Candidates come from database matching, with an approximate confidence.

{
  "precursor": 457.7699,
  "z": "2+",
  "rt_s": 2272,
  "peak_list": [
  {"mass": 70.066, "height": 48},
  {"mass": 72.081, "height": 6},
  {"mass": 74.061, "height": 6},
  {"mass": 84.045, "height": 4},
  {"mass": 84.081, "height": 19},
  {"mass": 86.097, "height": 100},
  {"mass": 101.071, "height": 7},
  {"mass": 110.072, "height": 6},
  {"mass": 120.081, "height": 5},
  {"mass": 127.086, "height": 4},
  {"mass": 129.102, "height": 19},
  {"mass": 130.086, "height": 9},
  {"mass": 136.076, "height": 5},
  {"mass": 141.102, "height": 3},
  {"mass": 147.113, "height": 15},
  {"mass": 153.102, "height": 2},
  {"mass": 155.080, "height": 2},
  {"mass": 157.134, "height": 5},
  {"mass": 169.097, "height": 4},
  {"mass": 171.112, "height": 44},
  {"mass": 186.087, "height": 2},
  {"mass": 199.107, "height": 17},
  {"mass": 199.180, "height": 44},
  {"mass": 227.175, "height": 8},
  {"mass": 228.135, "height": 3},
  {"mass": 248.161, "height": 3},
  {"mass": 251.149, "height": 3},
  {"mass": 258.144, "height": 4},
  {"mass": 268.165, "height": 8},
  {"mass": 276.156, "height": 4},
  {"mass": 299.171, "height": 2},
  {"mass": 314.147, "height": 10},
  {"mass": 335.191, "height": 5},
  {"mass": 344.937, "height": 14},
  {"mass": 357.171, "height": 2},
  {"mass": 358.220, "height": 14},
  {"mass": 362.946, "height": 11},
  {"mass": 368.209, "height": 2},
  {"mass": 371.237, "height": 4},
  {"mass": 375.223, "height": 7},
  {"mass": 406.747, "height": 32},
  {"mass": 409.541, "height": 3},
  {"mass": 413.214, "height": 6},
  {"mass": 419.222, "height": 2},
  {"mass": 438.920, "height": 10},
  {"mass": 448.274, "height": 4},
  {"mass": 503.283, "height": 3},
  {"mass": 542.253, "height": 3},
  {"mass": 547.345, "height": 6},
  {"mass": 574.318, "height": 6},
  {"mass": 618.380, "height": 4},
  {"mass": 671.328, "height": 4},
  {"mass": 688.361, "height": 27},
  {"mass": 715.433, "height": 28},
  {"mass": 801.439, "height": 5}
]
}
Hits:
  LLNAQVEK 99%
PTMs: none
Molecular formula: C40H71N11O13
Precursor error: +2.1 ppm
Intensity explained: 49%
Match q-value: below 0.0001
Source protein: Stage V sporulation protein AF (BATR1942_09970, A0ABM5LYJ0)
Residues: 88-95
Taxon: Bacillus atrophaeus
Precursor neutral mass: 913.525 Da
Order taken from the database: none
Marked peaks:
ion	m/z
immonium V	72.08
immonium E-H2O	84.05
immonium K-NH3	84.08
immonium L/I	86.10
immonium Q	101.07
y1-H2O	129.10
y1-NH3	130.09
y1	147.11
a2	199.18
b2	227.18
y2-H2O	258.14
y2	276.16
int. LNA	299.17
int. NAQ	314.15
y3	375.22
int. NAQV	413.21
y4	503.28
y5	574.32
y6	688.36
y7	801.44
Probably co-isolated: TPPAVISTK, charge 2, m/z 457.27; its peaks: b2 199.11, y2 248.16, y3 335.19, y4 448.27, y5 547.35, y6 618.38, y7 715.43

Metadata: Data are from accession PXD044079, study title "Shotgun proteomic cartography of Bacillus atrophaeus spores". The sample is from Bacillus atrophaeus ATCC 9372. The sample: strain: ATCC 9372; material: spores; extract: SDS-PAGE single band, trypsin digest. Enzymatic digestion was performed using trypsin. The peptides were measured on Q Exactive HF.